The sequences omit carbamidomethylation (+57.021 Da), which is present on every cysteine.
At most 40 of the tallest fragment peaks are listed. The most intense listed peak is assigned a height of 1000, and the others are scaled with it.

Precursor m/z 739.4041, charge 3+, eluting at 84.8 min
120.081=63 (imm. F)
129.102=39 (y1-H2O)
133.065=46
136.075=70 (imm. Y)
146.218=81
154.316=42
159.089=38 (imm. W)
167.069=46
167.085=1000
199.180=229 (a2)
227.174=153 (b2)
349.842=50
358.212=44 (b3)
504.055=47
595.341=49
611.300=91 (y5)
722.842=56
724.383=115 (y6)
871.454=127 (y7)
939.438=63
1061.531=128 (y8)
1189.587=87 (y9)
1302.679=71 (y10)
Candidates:
1) IIMIGTLTALQW[Trp->Kynurenin]FIYDSVK - 40%
2) none of these - 60%

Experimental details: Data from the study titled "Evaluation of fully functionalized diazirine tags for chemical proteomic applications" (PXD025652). The sample was prepared from Homo sapiens. The protease here was trypsin. Fragment spectra were generated by HCD and measured on Orbitrap Fusion Lumos.